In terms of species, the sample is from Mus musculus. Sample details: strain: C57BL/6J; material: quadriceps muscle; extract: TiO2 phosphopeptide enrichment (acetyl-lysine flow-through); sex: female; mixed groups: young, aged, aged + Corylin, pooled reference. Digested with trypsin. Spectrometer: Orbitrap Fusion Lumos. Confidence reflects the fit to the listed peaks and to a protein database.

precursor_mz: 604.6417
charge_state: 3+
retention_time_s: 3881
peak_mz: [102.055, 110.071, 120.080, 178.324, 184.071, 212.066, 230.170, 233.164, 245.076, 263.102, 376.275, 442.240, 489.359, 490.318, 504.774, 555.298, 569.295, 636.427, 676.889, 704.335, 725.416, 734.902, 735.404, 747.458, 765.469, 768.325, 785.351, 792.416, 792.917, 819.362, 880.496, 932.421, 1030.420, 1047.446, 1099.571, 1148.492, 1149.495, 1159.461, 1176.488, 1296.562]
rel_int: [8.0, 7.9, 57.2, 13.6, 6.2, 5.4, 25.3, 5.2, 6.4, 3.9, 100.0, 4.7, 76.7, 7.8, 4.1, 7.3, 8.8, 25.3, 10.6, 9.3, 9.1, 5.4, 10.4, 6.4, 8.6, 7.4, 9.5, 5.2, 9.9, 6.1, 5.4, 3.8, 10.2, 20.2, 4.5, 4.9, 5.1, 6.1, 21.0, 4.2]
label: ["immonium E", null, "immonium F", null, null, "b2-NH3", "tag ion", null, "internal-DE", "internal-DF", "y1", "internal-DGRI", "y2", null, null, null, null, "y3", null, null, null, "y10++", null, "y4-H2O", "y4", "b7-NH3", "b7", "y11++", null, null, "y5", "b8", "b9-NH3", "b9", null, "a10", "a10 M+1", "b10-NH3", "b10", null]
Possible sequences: {"NNDGRIDFDEFLK[+229.1629]": 0.99}
Formula: C77[13C]4H123N20[15N]O26
Mass error: -1.1 ppm
Cleavages seen: 8 of 12
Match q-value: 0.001
Protein match: Troponin C, skeletal muscle (Tnnc2, P20801)
Residues: 142-154
Protein's organism: Mus musculus
Precursor neutral mass: 1810.903 Da
Order not fixed by the main ion series: G4-D7